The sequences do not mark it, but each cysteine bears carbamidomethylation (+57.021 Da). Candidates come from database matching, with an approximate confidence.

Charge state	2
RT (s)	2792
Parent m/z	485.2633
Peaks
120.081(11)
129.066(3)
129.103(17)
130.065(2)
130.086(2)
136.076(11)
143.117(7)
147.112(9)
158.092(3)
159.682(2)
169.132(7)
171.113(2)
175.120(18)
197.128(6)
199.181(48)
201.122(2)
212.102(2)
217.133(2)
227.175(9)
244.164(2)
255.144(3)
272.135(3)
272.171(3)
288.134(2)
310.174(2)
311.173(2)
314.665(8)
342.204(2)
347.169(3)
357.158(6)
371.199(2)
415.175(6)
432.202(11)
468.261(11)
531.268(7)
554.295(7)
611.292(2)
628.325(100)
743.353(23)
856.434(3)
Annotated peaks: y1-NH3 (158.092), int. PV-CO (169.132), y1 (175.120), int. PV (197.128), a2 (199.181), b2 (227.175), y2-NH3 (255.144), y2 (272.171), y5^2 (314.665), b3 (342.204), int. PVC (357.158), y3-NH3 (415.175), y3 (432.202), y4 (531.268), y5-NH3 (611.292), y5 (628.325), y6 (743.353), y7 (856.434)
Potential peptides:
  IIDPVCPR	confident, 99%
Modifications: only the fixed ones
Formula: C42H72N12O12S
Calculated monoisotopic mass: 968.5113 Da
Share of listed intensity explained: 71%
Bonds covered: 7 of 7
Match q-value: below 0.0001
Measured neutral mass: 968.512 Da

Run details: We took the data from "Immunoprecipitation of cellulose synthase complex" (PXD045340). The biological source of the sample is Arabidopsis thaliana. Sample details: material: seedlings; genotype: expressing LTi6b-GFP; treatment: control bait LTi6b-GFP; time: 10 days old; extract: GFP-Trap immunoprecipitation, on-bead trypsin digest. The proteins underwent trypsin digestion. Instrument used: Q Exactive. Fragmentation used: HCD.